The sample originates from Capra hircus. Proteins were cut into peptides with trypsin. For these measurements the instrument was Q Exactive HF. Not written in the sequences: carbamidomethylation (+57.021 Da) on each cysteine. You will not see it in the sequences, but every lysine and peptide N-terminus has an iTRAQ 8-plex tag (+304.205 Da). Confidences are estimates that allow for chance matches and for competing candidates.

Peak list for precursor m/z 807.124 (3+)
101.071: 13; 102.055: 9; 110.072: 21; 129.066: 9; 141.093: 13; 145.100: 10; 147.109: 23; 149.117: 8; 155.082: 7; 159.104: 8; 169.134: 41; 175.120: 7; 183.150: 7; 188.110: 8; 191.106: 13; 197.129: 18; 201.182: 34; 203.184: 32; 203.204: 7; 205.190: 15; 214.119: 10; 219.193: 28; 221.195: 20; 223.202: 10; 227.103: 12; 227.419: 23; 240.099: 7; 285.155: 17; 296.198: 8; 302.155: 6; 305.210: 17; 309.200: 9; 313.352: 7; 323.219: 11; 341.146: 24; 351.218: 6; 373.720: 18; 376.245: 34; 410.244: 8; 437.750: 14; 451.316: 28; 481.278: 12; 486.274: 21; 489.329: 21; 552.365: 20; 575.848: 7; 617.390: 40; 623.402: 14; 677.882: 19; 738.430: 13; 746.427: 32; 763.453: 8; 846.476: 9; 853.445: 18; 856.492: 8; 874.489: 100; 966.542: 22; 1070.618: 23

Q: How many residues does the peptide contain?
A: Length: 17 residues.

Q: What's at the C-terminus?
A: Lysine, i.e. K.

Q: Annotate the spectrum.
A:
- imm(Q), 101.071
- imm(E), 102.055
- int VNA, 285.155
- int PVV, 296.198
- intact tag, 305.210
- b1, 376.245
- y1, 451.316
- int PVVNA, 481.278
- b2, 489.329
- y2, 552.365
- b3, 617.390
- y3, 623.402
- y4, 738.430
- b4, 746.427
- y5, 853.445
- b5-H2O, 856.492
- b5, 874.489
- y6, 966.542
- b7, 1070.618

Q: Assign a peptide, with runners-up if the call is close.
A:
#1 ALQEQPVVNAVIDDATK (near certain, 99%)

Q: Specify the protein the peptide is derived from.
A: Dihydrolipoamide acetyltransferase component of pyruvate dehydrogenase complex (A0A8C2P898), residues 367 to 383; number of other genes with the same peptide: 2.